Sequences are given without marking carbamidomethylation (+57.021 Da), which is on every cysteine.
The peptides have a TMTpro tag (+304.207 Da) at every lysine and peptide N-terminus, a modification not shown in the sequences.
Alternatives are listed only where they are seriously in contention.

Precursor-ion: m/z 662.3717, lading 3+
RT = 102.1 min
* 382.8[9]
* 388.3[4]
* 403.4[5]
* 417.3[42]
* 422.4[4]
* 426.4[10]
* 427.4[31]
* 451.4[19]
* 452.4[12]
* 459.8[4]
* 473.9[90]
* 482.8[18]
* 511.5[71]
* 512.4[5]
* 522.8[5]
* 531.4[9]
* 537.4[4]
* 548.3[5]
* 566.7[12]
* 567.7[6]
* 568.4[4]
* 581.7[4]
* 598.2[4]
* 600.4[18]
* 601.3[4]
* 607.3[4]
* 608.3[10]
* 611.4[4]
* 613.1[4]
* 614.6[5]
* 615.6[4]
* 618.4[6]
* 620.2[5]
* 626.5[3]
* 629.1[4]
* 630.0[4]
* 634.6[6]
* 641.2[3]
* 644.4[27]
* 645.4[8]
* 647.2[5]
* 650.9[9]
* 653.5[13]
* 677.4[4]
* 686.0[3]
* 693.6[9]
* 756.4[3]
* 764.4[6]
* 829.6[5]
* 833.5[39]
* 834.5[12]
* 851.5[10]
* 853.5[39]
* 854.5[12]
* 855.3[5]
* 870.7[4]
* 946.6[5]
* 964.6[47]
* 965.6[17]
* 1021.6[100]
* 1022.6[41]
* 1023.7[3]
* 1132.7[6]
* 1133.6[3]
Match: TMAGVSLPAPGVPAWAR
Probability: 99%
Mods: only the fixed ones
Elemental formula: C84[13C]7H146N22[15N]2O23S
Error: +2.2 ppm
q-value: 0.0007
Protein's organism: Rattus norvegicus
Annotated peaks:
- 382.8: b5^2
- 426.4: b6^2
- 427.4: y8^2
- 482.8: b7^2
- 511.5: y10^2
- 531.4: b8^2
- 537.4: b2
- 566.7: b9^2
- 600.4: y5
- 601.3: y5 isotope
- 608.3: b3
- 611.4: y12^2
- 693.6: b12^2
- 756.4: y7
- 764.4: b5
- 833.5: b6-18
- 834.5: b6-18 isotope
- 851.5: b6
- 853.5: y8
- 854.5: y8 isotope
- 946.6: b7-18
- 964.6: b7
- 965.6: b7 isotope
- 1021.6: y10
- 1022.6: y10 isotope
- 1132.7: b9
- 1133.6: b9 isotope

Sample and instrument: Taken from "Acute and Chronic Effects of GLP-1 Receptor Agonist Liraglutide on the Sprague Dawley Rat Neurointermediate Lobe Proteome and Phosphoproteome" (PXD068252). The sample originates from Rattus norvegicus. Study of how the GLP-1 receptor agonist liraglutide changes the proteome and phosphoproteome of the rat neurointermediate lobe of the pituitary. Male and female rats received liraglutide or saline vehicle, either once (4 h) or daily for 14 days. Samples were TMT-labelled, pooled and fractionated. Sample details: material: neurointermediate lobe of pituitary; strain: Sprague Dawley; fraction: 12. For digestion, trypsin was used. These are CID spectra acquired on Orbitrap Fusion Lumos. Fragment masses are of low resolution, good to about 0.5 m/z.